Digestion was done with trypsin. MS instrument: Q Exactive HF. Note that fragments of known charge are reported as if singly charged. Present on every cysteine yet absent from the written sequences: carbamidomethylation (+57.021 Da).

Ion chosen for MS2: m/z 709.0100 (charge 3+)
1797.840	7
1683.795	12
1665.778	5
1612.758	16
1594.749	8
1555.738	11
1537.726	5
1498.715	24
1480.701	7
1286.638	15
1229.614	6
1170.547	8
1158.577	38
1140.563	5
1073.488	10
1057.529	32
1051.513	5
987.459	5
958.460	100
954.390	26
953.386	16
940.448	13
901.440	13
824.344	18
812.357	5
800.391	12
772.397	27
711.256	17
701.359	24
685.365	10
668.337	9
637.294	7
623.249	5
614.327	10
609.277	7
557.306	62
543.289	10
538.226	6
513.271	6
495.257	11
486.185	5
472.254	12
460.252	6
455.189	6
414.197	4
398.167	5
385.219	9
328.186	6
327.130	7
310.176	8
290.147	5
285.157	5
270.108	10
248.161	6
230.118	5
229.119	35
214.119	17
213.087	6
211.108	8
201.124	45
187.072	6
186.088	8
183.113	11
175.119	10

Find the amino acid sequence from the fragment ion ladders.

Taking the precursor at m/z 709.0100 with its charge of 3+, we get a neutral mass of 2124.008 Da.

The y series goes from the C-terminus, and its starting value is water plus a proton (19.018):
y2 248.161: +229.143 = possibly K + T
y3 385.219: +137.058 = H
y4 472.254: +87.035 = S
y5 543.289: +71.035 = A
y6 614.327: +71.038 = A
y7 701.359: +87.032 = S
y8 772.397: +71.038 = A
y9 901.440: +129.043 = E
y10 958.460: +57.020 = G
y11 1057.529: +99.069 = V
y12 1158.577: +101.048 = T
y13 1229.614: +71.037 = A
y14 1286.638: +57.024 = G
y16 1498.715: +212.077 = possibly D + P
y17 1555.738: +57.023 = G
y18 1612.758: +57.020 = G
y19 1683.795: +71.037 = A
y20 1797.840: +114.045 = N
Taking the last y ion from MH+ leaves 327.18 = a gap, left open

b fragments, read from the N-terminus, starting with one proton (1.007):
b2 229.119: +228.112 = possibly D + L/I, or E + V, or M + P
b3 328.186: +99.067 = V
b5 513.271: +185.085 = possibly A + N, or G + Q

These singly charged ions give only part of the sequence: (228.112 Da)VNAGG(212.077 Da)GATVGEASAASH(229.143 Da).

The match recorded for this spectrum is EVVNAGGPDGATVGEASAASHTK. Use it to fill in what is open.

The gap of 228.112 is EV, calculated 228.111.
The gap of 212.077 is PD, calculated 212.080.
The gap of 229.143 is TK, calculated 229.143.
Whole peptide: calculated 2124.008 Da, measured 2124.008.

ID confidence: secure, 99%
Ion assignments: y10 = 958.460 | a2 = 201.124 | y12 = 1158.577 | b2 = 229.119 | y11 = 1057.529 | y8 = 772.397 | y7 = 701.359 | y16 = 1498.715 | internal VN = 214.119 | y18 = 1612.758 | y14 = 1286.638 | y10-H2O = 940.448 | y9 = 901.440 | y4 = 472.254 | y19 = 1683.795 | b5-H2O = 495.257 | y17 = 1555.738 | y5 = 543.289 | internal GPD = 270.108 | y6 = 614.327 | y3 = 385.219 | b3-H2O = 310.176 | internal NA = 186.088 | b2-H2O = 211.108 | y18-H2O = 1594.749 | y20 = 1797.840 | internal GGPD = 327.130 | y16-H2O = 1480.701 | y13 = 1229.614 | b5 = 513.271 | internal GE = 187.072 | b3 = 328.186 | y2 = 248.161 | internal PD = 213.087 | y17-H2O = 1537.726 | y12-H2O = 1140.563 | y19-H2O = 1665.778 | internal VNA = 285.157